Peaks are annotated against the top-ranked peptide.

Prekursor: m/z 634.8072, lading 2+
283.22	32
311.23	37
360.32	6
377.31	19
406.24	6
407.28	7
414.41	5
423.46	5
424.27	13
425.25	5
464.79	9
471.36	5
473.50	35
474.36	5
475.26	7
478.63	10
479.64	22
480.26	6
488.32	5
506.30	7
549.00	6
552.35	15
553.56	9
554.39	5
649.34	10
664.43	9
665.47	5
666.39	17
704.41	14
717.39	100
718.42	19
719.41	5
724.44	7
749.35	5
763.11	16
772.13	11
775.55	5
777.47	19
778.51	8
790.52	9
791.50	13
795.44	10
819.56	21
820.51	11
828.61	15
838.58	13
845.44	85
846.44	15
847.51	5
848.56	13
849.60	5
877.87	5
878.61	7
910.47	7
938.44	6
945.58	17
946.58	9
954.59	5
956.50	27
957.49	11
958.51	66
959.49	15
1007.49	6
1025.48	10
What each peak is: 377.31 y3; 506.30 y4; 717.39 y6; 845.44 y7; 958.51 y8; 311.23 b2; 424.27 b3; 552.35 b4; 666.39 b5; 488.32 y4-H2O; 406.24 b3-H2O; 407.28 b3-NH3; 649.34 b5-NH3; 283.22 a2; 718.42 y6 M+1; 846.44 y7 M+1; 959.49 y8 M+1
First choice: FYIQNPEMAR (very strong)
Mods: none; Elemental formula: C57H85N15O16S; Theoretical neutral mass: 1267.6019 Da; Mass error: -1.7 ppm; Intensity explained: 50%; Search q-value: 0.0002; Organism: Bdellovibrio bacteriovorus; Measured neutral mass: 1267.600 Da; Stretches of unproven order: F1-Y2, M8-R10

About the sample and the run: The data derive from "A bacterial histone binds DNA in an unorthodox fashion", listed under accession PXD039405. Experimental condition: organism: Bdellovibrio bacteriovorus; material: cells; extract: sucrose gradient top fraction (soluble cytosolic proteins); method: LTQ Orbitrap Velos, CID, 120 min stepped gradient. The peptides result from digestion with trypsin. The method of fragmentation was CID. Fragments were measured at unit resolution, so match them within 0.5 m/z.